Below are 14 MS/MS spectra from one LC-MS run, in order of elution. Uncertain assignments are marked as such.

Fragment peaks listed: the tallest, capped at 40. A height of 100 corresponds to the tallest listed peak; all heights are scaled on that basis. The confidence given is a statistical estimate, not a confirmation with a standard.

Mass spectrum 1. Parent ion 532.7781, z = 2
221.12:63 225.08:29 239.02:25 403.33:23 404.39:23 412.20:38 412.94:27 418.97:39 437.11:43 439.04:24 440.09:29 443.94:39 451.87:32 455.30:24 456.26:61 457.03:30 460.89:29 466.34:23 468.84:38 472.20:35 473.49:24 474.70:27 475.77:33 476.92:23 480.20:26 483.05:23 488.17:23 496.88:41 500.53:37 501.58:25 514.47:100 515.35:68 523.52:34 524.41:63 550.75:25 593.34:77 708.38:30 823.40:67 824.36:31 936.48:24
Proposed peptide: KIN(+0.98)DHPPSR
Posterior probability: 0.99
Chemical formula: C45H73N15O15
Monoisotopic mass: 1063.5411 Da
Order not fixed by the main ion series: P6-R9
Identified fragments: y5 (593.34) | y7 (823.40) | y4 (456.26) | y7²⁺ (412.20) | y8²⁺ (468.84) | b4 (472.20) | prec-H2O²⁺ (523.52) | y7 13C (824.36) | y6 (708.38) | b2-NH3 (225.08) | b4-NH3 (455.30) | y8 (936.48) | y7-H2O²⁺ (403.33)

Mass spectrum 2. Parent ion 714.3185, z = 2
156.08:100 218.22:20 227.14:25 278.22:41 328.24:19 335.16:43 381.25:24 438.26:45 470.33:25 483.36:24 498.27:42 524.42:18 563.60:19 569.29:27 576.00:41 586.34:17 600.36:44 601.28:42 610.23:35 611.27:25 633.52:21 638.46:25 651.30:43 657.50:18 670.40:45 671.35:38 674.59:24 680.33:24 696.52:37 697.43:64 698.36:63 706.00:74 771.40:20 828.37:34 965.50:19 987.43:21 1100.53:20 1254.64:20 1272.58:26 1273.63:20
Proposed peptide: YNGGAHGNSELTAH
Posterior probability: 0.99
Chemical formula: C59H86N20O22
Monoisotopic mass: 1426.6226 Da
Order not fixed by the main ion series: Y1-N2, G4-A5, N8-E10
Identified fragments: y1 (156.08) | b6 (600.36) | b3 (335.16) | y12²⁺ (576.00) | b2 (278.22) | y8 (828.37) | b13 (1272.58) | y2 (227.14) | y9²⁺ (483.36) | b10 (987.43) | b11 (1100.53) | y7 (771.40) | b13-H2O (1254.64) | b13 13C (1273.63) | y9 (965.50) | y3 (328.24)

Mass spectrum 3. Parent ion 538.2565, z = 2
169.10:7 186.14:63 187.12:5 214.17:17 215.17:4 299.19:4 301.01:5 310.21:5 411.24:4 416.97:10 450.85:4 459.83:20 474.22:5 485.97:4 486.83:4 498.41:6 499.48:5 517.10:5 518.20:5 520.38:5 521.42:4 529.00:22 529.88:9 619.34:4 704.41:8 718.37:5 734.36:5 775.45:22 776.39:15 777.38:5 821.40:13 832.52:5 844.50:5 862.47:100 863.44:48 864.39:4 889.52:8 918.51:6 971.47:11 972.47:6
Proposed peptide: NVSGGYSTYK
Posterior probability: 0.99
Chemical formula: C47H70N12O17
Monoisotopic mass: 1074.4982 Da
Order not fixed by the main ion series: N1-V2, G5-Y6, Y9-K10
Identified fragments: y8 (862.47) | a2 (186.14) | y8 13C (863.44) | prec-H2O²⁺ (529.00) | y7 (775.45) | b2 (214.17) | y4 (498.41) | y6 (718.37) | y2 (310.21) | y8-H2O (844.50) | y3 (411.24)

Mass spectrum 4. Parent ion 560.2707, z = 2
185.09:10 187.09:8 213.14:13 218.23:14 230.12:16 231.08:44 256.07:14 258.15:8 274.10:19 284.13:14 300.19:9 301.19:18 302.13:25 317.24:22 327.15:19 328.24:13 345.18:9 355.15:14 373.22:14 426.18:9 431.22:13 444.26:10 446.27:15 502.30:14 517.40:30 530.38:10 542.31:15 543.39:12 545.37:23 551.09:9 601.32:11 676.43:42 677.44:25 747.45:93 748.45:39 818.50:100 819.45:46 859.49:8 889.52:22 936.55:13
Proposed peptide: DN(+0.98)AAAMVEVAK
Posterior probability: 0.85
Chemical formula: C46H78N12O18S
Monoisotopic mass: 1118.5278 Da
Order not fixed by the main ion series: D1-N2, A10-K11
Identified fragments: y8 (818.50) | y7 (747.45) | y8 13C (819.45) | b2 (231.08) | y6 (676.43) | y7 13C (748.45) | b3 (302.13) | y5 (545.37) | y3 (317.24) | y9 (889.52) | a3 (274.10) | y4 (446.27) | b4 (373.22) | y2 (218.23) | b3-H2O (284.13) | b4-H2O (355.15) | b2-H2O (213.14) | b5 (444.26) | y3-NH3 (300.19) | a4 (345.18) | b5-H2O (426.18)

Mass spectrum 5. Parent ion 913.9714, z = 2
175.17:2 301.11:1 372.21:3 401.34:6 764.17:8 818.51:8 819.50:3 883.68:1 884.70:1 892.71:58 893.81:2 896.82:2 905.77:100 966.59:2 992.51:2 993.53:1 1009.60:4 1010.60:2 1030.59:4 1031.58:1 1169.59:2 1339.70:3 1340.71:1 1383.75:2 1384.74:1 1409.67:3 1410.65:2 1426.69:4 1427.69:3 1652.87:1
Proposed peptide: (+43.01)-GAEAVGIRPDSQSDIIR
Posterior probability: 0.35
Identified fragments: y7 (818.51) | y14²⁺ (764.17) | y3 (401.34) | b14 (1426.69) | b10 (1009.60) | y9 (1030.59) | b14-NH3 (1409.67) | b14 13C (1427.69) | y12-NH3 (1339.70) | b4 (372.21) | y1 (175.17) | b10-NH3 (992.51) | b14-NH3 13C (1410.65) | b10 13C (1010.60) | y9 13C (1031.58) | b3 (301.11) | b10-NH3 13C (993.53) | y12-NH3 13C (1340.71) | b16 (1652.87)

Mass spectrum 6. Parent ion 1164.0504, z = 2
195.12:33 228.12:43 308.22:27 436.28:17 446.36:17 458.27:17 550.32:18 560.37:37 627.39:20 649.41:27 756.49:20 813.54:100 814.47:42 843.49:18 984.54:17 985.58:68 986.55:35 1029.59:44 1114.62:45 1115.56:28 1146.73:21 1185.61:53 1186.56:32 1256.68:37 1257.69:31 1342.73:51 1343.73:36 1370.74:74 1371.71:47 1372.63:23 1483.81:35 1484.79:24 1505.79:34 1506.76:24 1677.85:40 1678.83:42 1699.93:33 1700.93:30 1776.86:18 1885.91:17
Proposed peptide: INVDGQSEIN(+0.98)AAEGDGPVNALDK
Posterior probability: 0.90
Chemical formula: C96H155N27O40
Monoisotopic mass: 2326.0925 Da
Order not fixed by the main ion series: I1-N2, V3-D4, G5-Q6, S7-E8, G14-D15, P17-V18, A20-K23
Identified fragments: y8 (813.54) | y10 (985.58) | y12 (1185.61) | b13 (1342.73) | y14 (1371.71) | y11 (1114.62) | b2 (228.12) | y8 13C (814.47) | y5 (560.37) | y13 (1256.68) | b13 13C (1343.73) | y10 13C (986.55) | y12 13C (1186.56) | y13 13C (1257.69) | y11 13C (1115.56) | y15 (1484.79) | y14 13C (1372.63) | y7 (756.49) | b6 (627.39) | b8 (843.49) | y19 (1885.91) | y4 (446.36)

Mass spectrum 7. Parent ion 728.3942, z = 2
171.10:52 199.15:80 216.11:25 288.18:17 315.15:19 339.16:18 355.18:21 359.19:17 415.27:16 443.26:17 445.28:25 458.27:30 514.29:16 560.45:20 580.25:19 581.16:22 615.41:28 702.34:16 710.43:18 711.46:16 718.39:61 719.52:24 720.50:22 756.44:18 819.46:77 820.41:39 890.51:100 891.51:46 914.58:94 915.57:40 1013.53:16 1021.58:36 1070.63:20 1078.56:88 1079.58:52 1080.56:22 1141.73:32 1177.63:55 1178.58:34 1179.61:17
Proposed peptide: SQVAGVPTIDIEAR
Posterior probability: 0.75
Alternatives: TNAGVLPTEDVIAR, 0.05
Another sequence also explains some of the peaks.
Identified fragments, taking the likeliest candidate: y8 (914.58) | b2-NH3 (199.15) | y8 13C (915.57) | y11 (1141.73) | b2 (216.11) | y10 (1070.63) | b3 (315.15) | b5 (443.26) | a6 (514.29) | y9 (1013.53) | a5 (415.27)

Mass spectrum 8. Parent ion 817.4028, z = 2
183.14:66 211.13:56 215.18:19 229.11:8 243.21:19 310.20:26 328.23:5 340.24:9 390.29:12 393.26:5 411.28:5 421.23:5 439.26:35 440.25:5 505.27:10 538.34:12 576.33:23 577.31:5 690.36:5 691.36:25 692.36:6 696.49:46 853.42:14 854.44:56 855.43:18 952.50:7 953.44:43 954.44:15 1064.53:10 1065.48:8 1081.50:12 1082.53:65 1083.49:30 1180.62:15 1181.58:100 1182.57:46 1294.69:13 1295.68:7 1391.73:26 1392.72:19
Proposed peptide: LEPIVEVYDAN(+0.98)NEK
Posterior probability: 0.95
Chemical formula: C72H112N16O27
Monoisotopic mass: 1632.7883 Da
Order not fixed by the main ion series: L1-E2, N12-K14
Identified fragments: y10 (1181.58) | y9 (1082.53) | y7 (854.44) | y12²⁺ (696.49) | y10 13C (1182.57) | y8 (953.44) | y9 13C (1083.49) | y12 (1391.73) | y6 (691.36) | y5 (576.33) | y12 13C (1392.72) | b2 (243.21) | a2 (215.18) | y7 13C (855.43) | y8 13C (954.44) | y11 (1294.69) | y3 (390.29) | y9-H2O (1064.53) | y4 (505.27) | b3 (340.24) | y11 13C (1295.68) | y6 13C (692.36) | y5 13C (577.31)

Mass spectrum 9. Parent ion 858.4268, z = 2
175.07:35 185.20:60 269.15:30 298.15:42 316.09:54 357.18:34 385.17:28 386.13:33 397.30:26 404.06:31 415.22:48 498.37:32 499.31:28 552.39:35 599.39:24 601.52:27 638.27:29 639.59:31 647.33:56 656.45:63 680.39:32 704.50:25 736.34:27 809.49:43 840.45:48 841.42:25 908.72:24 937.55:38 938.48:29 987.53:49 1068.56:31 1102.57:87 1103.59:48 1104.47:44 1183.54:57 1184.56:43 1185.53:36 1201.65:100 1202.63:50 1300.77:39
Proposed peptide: DGNQALIEPMDVERK picked at isotope +1
Posterior probability: 0.40
Alternatives: LDGEVVHQDTAFEVR picked at isotope +1, 0.25; DGNQALIEPMDIDRK picked at isotope +1, 0.05
Another sequence also explains some of the peaks.
Identified fragments, taking the likeliest candidate: b4 (415.22) | y11 (1300.77) | b3-H2O (269.15) | b4-H2O (397.30) | b6 (599.39)

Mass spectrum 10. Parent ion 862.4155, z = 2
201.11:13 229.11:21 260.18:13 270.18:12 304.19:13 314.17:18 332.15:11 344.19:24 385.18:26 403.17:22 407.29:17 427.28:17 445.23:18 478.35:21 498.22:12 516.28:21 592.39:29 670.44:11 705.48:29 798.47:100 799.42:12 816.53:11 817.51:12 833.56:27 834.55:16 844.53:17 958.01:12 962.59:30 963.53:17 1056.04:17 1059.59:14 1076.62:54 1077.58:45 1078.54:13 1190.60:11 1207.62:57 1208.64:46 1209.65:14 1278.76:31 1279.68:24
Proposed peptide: LDDTAMN(+0.98)EQLNAFIK
Posterior probability: 0.75
Alternatives: LDDTAMNEQ(+0.98)LNAFIK, 0.15
The site of the modification is ambiguous.
Identified fragments, taking the likeliest candidate: y10 (1208.64) | y9 (1077.58) | y8 (962.59) | y6 (705.48) | y5 (592.39) | y7 (833.56) | b3 (344.19) | y11 (1279.68) | b2 (229.11) | b5 (516.28) | y4 (478.35) | b4 (445.23) | y3 (407.29) | y8 13C (963.53) | b4-H2O (427.28) | y7 13C (834.55) | y10 13C (1209.65) | y9-H2O (1059.59) | y9 13C (1078.54) | a2 (201.11) | y2 (260.18) | b5-H2O (498.22) | y7-NH3 (816.53) | y10-H2O (1190.60)

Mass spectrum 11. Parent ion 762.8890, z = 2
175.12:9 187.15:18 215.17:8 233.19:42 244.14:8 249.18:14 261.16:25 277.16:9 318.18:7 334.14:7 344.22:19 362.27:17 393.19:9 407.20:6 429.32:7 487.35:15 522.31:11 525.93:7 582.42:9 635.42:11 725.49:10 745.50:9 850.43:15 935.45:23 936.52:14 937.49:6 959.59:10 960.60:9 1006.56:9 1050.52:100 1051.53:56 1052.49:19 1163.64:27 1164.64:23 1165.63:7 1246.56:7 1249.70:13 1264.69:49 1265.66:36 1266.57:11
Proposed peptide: FITLN(+0.98)GDQLEAFR
Posterior probability: 0.95
Chemical formula: C69H105N17O22
Monoisotopic mass: 1523.7620 Da
Order not fixed by the main ion series: F1-I2, G6-Q8, A11-F12
Identified fragments: y9 (1050.52) | y9 13C (1051.53) | y11 (1264.69) | a2 (233.19) | y11 13C (1265.66) | y10 (1163.64) | b2 (261.16) | y10 13C (1164.64) | y8 (935.45) | b3-H2O (344.22) | b3 (362.27) | y8 13C (936.52) | y5 (635.42) | y4 (522.31) | y1 (175.12) | y10²⁺ (582.42) | y3 (393.19) | y6-H2O or b7-NH3 (745.50) | b2-NH3 (244.14) | a3 (334.14) | y11-H2O (1246.56) | y9²⁺ (525.93)

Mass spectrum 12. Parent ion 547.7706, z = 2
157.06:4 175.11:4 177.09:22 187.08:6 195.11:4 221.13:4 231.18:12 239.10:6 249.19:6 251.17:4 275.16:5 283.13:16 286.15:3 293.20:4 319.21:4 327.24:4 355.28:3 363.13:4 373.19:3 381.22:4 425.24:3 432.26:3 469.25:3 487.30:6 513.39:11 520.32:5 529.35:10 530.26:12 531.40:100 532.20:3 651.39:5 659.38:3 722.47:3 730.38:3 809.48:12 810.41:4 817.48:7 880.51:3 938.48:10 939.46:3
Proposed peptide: (+43.01)-IESAMMTIR
Posterior probability: 0.40
Identified fragments: y7 (809.48) | y8 (938.48) | y4 (520.32) | y5 (651.39) | y1 (175.11) | y7 13C (810.41) | y8 13C (939.46) | y6 (722.47) | b3 (373.19) | b3-H2O (355.28) | b2 (286.15)

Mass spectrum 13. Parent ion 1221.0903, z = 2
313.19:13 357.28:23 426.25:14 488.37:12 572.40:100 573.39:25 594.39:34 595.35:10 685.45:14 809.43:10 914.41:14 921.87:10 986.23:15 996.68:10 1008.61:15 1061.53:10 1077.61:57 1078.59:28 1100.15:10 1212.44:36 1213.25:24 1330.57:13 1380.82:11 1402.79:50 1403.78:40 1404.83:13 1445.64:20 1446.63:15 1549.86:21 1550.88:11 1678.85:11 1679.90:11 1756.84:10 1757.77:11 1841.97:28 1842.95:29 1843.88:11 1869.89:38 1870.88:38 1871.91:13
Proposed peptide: ELLDEYEFPGDDTPIIPGSALK + a sodium ion in place of a proton (+21.982 Da) (site open)
Posterior probability: 0.40
Identified fragments: y6 (572.40) | y14 (1402.79) | y14 13C (1403.78) | b16 (1869.89) | b16 13C (1870.88) | prec-H2O²⁺ (1212.44) | y17 13C (1842.95) | y17 (1841.97) | y6 13C (573.39) | y15 (1549.86) | b12 (1445.64) | b12 13C (1446.63) | y18²⁺ (986.23) | y7 (685.45) | y3-H2O (313.19) | b11 (1330.57) | y15 13C (1550.88) | b15 13C (1757.77) | y16 (1678.85) | y16 13C (1679.90) | y20²⁺ (1100.15) | y10 (996.68) | b15 (1756.84)

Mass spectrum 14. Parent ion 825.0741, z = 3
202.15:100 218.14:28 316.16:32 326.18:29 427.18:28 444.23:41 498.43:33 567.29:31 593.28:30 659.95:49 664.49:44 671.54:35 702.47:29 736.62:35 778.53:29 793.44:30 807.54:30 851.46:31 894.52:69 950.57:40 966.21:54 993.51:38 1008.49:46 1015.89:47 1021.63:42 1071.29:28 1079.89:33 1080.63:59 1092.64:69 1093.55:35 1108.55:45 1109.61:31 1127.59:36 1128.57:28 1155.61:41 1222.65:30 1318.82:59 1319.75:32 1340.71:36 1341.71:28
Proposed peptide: SNIEVESVQFPIDVTEADFIAK plus a sodium ion in place of a proton (+21.982 Da), site not determined
Posterior probability: 0.90
Identified fragments: b2 (202.15) | y8 (894.52) | y12 (1318.82) | y17²⁺ (966.21) | y12²⁺ (659.95) | y18²⁺ (1015.89) | b9 (1008.49) | y10 (1108.55) | y6 (664.49) | b10 (1155.61) | b4 (444.23) | y9 (993.51) | y19²⁺ (1079.89) | y12 13C (1319.75) | y10 13C (1109.61) | y5 (593.28) | y7 (793.44) | y19-H2O²⁺ (1071.29) | y2 (218.14) | b4-NH3 (427.18)

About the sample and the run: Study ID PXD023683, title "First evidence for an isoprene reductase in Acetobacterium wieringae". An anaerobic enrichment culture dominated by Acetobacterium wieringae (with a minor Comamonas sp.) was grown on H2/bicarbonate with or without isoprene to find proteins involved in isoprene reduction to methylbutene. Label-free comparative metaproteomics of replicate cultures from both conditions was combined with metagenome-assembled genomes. Recorded for this sample: organism: enrichment culture (Acetobacterium wieringae and Comamonas sp.); material: cells; medium: H2/bicarbonate minimal medium; treatment: no isoprene; time: 10 days. Protease: trypsin. Instrument and fragmentation method: Orbitrap Fusion Lumos, HCD. Fragment masses are of low resolution, good to about 0.5 m/z.